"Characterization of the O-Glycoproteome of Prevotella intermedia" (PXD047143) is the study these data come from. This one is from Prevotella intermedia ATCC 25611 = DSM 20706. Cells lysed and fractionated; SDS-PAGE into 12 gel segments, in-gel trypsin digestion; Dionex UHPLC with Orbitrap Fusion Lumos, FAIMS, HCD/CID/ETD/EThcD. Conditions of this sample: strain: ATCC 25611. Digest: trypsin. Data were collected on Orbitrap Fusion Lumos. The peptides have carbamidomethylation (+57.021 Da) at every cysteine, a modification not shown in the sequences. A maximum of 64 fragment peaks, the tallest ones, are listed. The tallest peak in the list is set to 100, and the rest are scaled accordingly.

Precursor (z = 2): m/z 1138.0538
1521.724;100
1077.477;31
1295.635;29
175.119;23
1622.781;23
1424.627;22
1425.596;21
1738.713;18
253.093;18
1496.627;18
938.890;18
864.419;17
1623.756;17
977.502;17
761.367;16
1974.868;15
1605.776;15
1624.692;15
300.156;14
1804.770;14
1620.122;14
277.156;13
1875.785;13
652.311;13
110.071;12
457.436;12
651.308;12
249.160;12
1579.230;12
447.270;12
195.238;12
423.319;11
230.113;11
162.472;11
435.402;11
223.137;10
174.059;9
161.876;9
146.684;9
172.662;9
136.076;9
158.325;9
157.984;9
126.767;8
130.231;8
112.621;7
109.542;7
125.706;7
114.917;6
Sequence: IYQTFTPEGNFLSESNGSKR
Reliability: 90%
Other candidates: none
Precursor mass error: +0.6 ppm
Explained intensity: 36%
Cleavages seen: 8 of 19
Protein match: TonB-dependent receptor (CTM53_06285, A0AAJ3RU06)
Position in protein: 281-300
Taxon: Prevotella intermedia
Observed mass: 2274.093 Da
Fragment matches: Y immonium at 136.076; y1 at 175.119; a2 at 249.160; b2 at 277.156; y4 at 447.270; y14^2 at 761.367; y8 at 864.419; y9 at 977.502; y12 at 1295.635; y14 at 1521.724; y15 at 1622.781
Probably co-isolated: IGEVHDGAATMDWMAQEQER, charge 2, m/z 1137.50; its peaks: b3 at 300.156; b6 at 651.308; y8 at 1077.477; y15 at 1738.713; y16 at 1875.785